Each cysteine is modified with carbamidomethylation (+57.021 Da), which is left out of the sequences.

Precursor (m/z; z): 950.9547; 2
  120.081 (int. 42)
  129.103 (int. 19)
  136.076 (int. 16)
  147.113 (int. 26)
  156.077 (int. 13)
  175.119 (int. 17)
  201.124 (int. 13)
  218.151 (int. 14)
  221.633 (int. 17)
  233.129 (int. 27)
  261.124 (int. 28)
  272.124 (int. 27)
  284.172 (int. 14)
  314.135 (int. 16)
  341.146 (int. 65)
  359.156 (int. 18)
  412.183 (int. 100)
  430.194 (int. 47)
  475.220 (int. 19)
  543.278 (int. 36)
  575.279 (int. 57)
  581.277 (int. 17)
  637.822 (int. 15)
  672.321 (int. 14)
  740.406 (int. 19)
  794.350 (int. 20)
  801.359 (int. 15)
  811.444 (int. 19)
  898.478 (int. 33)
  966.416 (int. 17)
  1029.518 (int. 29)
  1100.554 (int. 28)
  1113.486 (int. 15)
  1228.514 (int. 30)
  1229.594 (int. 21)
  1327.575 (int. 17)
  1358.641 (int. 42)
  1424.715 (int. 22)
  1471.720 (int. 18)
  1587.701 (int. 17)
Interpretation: [Carbamyl]-DISAIEEAMSASLQQHK
Estimated probability: 0.99
PTMs: carbamylation on the N-terminus | Elemental formula: C78H129N23O30S | Matched intensity: 58% | Protein match: Exocyst complex component 4 (EXOC4, Q96A65) | Precursor neutral mass: 1899.895 Da
Assigned peaks:
  120.081 (int. 42) unknown
  129.103 (int. 19) y1-H2O
  136.076 (int. 16) unknown
  147.113 (int. 26) y1
  156.077 (int. 13) unknown
  175.119 (int. 17) unknown
  201.124 (int. 13) int. IS
  218.151 (int. 14) unknown
  221.633 (int. 17) unknown
  233.129 (int. 27) unknown
  261.124 (int. 28) unknown
  272.124 (int. 27) b2
  284.172 (int. 14) y2
  314.135 (int. 16) unknown
  341.146 (int. 65) b3-H2O
  359.156 (int. 18) b3
  412.183 (int. 100) b4-H2O
  430.194 (int. 47) b4
  475.220 (int. 19) unknown
  543.278 (int. 36) b5
  575.279 (int. 57) unknown
  581.277 (int. 17) unknown
  637.822 (int. 15) unknown
  672.321 (int. 14) b6
  740.406 (int. 19) y6
  794.350 (int. 20) unknown
  801.359 (int. 15) b7
  811.444 (int. 19) y7
  898.478 (int. 33) y8
  966.416 (int. 17) unknown
  1029.518 (int. 29) y9
  1100.554 (int. 28) y10
  1113.486 (int. 15) unknown
  1228.514 (int. 30) unknown
  1229.594 (int. 21) y11
  1327.575 (int. 17) unknown
  1358.641 (int. 42) y12
  1424.715 (int. 22) unknown
  1471.720 (int. 18) y13
  1587.701 (int. 17) unknown

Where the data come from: Organism of origin: Homo sapiens. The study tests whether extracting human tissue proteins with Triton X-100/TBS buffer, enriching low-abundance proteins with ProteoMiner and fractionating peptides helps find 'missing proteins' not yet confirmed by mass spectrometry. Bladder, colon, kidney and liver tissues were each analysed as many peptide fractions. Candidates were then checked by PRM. The sample: material: bladder tissue; method: LC-MS/MS, Q Exactive HF. The sample was digested using trypsin. Fragmentation by HCD.